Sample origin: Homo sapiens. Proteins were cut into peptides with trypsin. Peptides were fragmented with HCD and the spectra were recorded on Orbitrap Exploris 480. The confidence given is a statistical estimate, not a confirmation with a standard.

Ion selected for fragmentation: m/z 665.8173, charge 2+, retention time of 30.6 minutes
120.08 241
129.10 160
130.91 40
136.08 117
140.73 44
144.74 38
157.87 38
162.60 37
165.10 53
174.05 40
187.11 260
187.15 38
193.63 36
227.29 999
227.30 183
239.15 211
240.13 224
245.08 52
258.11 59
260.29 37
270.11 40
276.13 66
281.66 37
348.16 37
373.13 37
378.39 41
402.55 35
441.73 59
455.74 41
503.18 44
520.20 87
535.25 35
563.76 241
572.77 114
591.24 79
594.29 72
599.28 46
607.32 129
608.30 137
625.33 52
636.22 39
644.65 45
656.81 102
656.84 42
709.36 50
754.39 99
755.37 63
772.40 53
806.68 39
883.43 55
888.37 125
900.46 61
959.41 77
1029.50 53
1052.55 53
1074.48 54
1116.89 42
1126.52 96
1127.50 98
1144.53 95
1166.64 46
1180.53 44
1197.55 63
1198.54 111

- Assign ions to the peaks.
  187.11 (y2 +AP), 1074.48 (y10), 625.33 (b6), 772.40 (b7 +F), 900.46 (b8 +Q), 1029.50 (b9 +E), 1144.53 (b10 +D), 572.77 (b10++), 959.41 (y9-H2O), 239.15 (b2-H2O), 240.13 (b2-NH3), 607.32 (b6-H2O), 608.30 (b6-NH3), 754.39 (b7-H2O), 755.37 (b7-NH3), 883.43 (b8-NH3), 441.73 (b8-H2O++), 1126.52 (b10-H2O), 1127.50 (b10-NH3), 563.76 (b10-H2O++), 1197.55 (b11-H2O), 1198.54 (b11-NH3), 599.28 (b11-H2O++), 656.81 (parent-H2O++), 245.08 (int ED), 258.11 (int QE), 270.11 (int PDG), 276.13 (int FQ), 373.13 (int QED), 520.20 (int FQED), 120.08 (imm F)

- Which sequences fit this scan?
  QKPDGVFQEDAP
Chance of being right: 0.99

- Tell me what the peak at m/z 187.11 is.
  m/z 187.11 represents y2, namely the last 2 residues (AP), charge 1+.

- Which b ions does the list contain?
  b6, b7, b8, b9 and b10.

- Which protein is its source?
  Complement C3 (C3, P01024), residues 1112 to 1123.

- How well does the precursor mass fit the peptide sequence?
  The theoretical m/z is 665.8173, which gives an error of 0.0 ppm.